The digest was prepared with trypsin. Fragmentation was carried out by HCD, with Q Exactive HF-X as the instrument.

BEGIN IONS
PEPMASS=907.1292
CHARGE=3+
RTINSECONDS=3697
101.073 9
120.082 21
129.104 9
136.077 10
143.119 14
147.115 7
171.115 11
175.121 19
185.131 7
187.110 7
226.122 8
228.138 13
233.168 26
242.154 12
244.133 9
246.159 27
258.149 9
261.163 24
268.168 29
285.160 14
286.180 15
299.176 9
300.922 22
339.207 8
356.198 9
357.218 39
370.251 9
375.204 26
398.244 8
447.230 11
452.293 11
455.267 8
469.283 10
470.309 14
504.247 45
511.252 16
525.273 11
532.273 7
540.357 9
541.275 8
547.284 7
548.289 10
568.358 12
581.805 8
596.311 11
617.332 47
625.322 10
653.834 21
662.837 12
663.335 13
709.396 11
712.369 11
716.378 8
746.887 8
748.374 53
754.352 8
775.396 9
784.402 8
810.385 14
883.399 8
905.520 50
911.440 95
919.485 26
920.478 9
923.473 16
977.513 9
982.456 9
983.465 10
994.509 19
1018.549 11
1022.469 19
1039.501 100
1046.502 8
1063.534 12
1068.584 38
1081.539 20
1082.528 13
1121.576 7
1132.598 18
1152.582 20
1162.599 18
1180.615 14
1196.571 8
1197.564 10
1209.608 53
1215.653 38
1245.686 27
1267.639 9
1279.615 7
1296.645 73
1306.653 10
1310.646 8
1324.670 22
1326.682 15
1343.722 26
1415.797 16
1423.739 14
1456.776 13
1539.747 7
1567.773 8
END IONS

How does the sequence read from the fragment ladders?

Taking the precursor at m/z 907.1292 with its charge of 3+, we get a neutral mass of 2718.366 Da.

y series, C-terminal residue first, counted from water plus a proton (19.018):
y1 175.121: +156.103 = R
y2 246.159: +71.038 = A
y3 375.204: +129.045 = E
y4 504.247: +129.043 = E
y5 617.332: +113.085 = L/I
y6 748.374: +131.042 = M
y7 911.440: +163.066 = Y
y8 1039.501: +128.061 = Q
y9 1152.582: +113.081 = L/I
y10 1209.608: +57.026 = G
y11 1296.645: +87.037 = S
Subtracting the last y ion from MH+: 1422.73 = an unread stretch

The b-ion series, read from the N-terminus, with a start of 1.007 (one proton):
b2 261.163: +260.156 = a mass that would fit F + L/I
b? 447.230: +186.067 = a mass that would fit W, or A + D, or E + G
b? 810.385: +363.155 = an unread stretch
b? 923.473: +113.088 = L/I
b? 994.509: +71.036 = A
b? 1081.539: +87.030 = S
b? 1180.615: +99.076 = V
b? 1267.639: +87.024 = S
b? 1324.670: +57.031 = G
b? 1423.739: +99.069 = V

From these steps alone: [260.156][186.067][363.155]LASVSGVSGLQYMLEEAR. Leu and Ile weigh the same, so both are written L.

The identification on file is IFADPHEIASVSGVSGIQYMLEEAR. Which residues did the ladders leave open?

- IF: calculated 260.152, observed 260.156
- AD: calculated 186.064, observed 186.067
- PHE: calculated 363.154, observed 363.155
The peptide's calculated mass is 2718.332 Da.

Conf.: 0.99
Annotated peaks:
  1039.501 y8
  911.440 y7
  1296.645 y11
  748.374 y6
  1209.608 y10
  617.332 y5
  504.247 y4
  246.159 y2
  233.168 a2
  375.204 y3
  261.163 b2
  1324.670 b13
  120.082 immonium F
  653.834 b13-H2O^2+
  1152.582 y9
  1081.539 b10
  175.121 y1
  1022.469 y8-NH3
  994.509 b9
  1162.599 b11-H2O
  511.252 y8-H2O^2+
  923.473 b8
  143.119 internal GI-CO
  1180.615 b11
  810.385 b7
  1423.739 b14
  663.335 b6-H2O
  242.154 internal IQ
  662.837 b13^2+
  1063.534 b10-H2O
  712.369 b14^2+
  171.115 internal GI
  447.230 b4
  548.289 internal PHEIA
  136.077 immonium Y
  625.322 b12-H2O^2+
  1306.653 b13-H2O
  775.396 b16-H2O^2+
  258.149 internal ASV
  244.133 internal VSG
  299.176 internal GIQ
  1267.639 b12
  101.073 immonium Q
  784.402 b16^2+
  541.275 b10^2+
  226.122 internal VSG-H2O
  581.805 b11-H2O^2+
  746.887 b15-H2O^2+
  1279.615 y11-NH3
  187.110 internal SV
  532.273 b10-H2O^2+
  185.131 internal IA
Probable co-eluting peptide: ATLALQFYPVLAGSAYK/2 at m/z 907.01, with y1 147.115, b3 286.180, b4 357.218, y5 525.273, y6 596.311, y7 709.396, y9 905.520, y10 1068.584, y11 1215.653, y12 1343.722